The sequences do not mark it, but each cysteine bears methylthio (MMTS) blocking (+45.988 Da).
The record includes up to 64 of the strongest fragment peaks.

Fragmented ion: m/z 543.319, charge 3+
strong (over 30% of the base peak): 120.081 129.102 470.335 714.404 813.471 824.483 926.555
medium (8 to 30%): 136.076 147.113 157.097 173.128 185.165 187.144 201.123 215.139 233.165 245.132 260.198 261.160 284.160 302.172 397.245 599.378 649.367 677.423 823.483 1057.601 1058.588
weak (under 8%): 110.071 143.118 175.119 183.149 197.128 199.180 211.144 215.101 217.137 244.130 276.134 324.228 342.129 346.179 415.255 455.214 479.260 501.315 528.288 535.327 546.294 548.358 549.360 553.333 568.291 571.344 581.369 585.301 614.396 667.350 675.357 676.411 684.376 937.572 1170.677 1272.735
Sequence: GVSLTLMLVDEPLLK, confident, 99%
Modifications: none
Backbone bonds with an ion: 12 of 14
Observed mass: 1626.935 Da
Order not shown by the fragments: G1-V2, L4-T5
Peak labels: 129.102 -> a2+; 147.113 -> y1+; 157.097 -> b2+; 173.128 -> SL-CO internal; 183.149 -> PL-CO internal; 187.144 -> y3++; 197.128 -> LT-H2O internal; 201.123 -> SL internal; 211.144 -> PL internal; 215.101 -> VD internal; 215.139 -> LT internal; 217.137 -> LM-CO internal; 244.130 -> b3+; 245.132 -> LM internal; 260.198 -> y2+; 284.160 -> SLT-H2O internal; 302.172 -> SLT internal; 324.228 -> PLL internal; 342.129 -> DEP internal; 346.179 -> TLM internal; 415.255 -> SLTL internal; 455.214 -> DEPL internal; 470.335 -> y4+; 553.333 -> b6-H2O+; 571.344 -> b6+; 581.369 -> y5-H2O+; 599.378 -> y5+; 684.376 -> b7-H2O+; 714.404 -> y6+; 813.471 -> y7+; 926.555 -> y8+; 1057.601 -> y9+; 1170.677 -> y10+
Probably co-isolated: FLFQLFLR/2 at m/z 542.32, with 175.119 -> y1+; 261.160 -> b2+; 548.358 -> y4+; 649.367 -> b5+; 676.411 -> y5+; 823.483 -> y6+

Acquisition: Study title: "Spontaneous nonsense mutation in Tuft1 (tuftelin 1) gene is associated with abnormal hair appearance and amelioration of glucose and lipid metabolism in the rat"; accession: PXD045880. The sample was taken from Rattus norvegicus. The sample: strain: BXH6 recombinant inbred; material: liver; genotype: wild type. The sample was digested using trypsin. Measured on Orbitrap Exploris 480 (HCD).